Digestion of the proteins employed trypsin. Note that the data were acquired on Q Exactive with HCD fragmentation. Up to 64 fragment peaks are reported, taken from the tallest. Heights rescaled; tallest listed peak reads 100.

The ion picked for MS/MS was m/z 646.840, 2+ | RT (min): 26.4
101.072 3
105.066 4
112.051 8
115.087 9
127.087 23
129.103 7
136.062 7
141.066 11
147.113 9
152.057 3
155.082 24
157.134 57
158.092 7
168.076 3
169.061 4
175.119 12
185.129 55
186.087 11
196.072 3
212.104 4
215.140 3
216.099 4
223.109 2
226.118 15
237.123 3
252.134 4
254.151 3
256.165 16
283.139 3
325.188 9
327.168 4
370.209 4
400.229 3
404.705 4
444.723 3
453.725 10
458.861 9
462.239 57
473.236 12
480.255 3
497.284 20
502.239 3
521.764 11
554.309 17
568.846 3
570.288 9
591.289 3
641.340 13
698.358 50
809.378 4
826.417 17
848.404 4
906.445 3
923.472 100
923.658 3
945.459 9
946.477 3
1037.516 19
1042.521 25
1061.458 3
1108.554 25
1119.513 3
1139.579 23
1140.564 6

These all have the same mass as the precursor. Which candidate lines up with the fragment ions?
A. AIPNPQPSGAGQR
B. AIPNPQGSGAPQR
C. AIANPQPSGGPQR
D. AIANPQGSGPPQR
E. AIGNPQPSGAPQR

Option D. Matched b and y ion counts: 3 for A, 4 for B, 11 for C, 14 for D and 4 for E.

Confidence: 99%
Annotated peaks: 101.072 imm Q, 127.087 internal GP-CO, 155.082 internal GP, 157.134 a2, 158.092 y1-NH3, 175.119 y1, 185.129 b2, 186.087 internal AN, 212.104 internal NP, 226.118 internal PQ, 252.134 internal GPP, 256.165 b3, 283.139 internal ANP, 370.209 b4, 400.229 y3, 404.705 y8-H2O++, 453.725 y9-NH3++, 462.239 y9++, 480.255 y4-NH3, 497.284 y4, 554.309 y5, 641.340 y6, 698.358 y7, 826.417 y8, 906.445 y9-NH3, 923.472 y9, 1037.516 y10, 1108.554 y11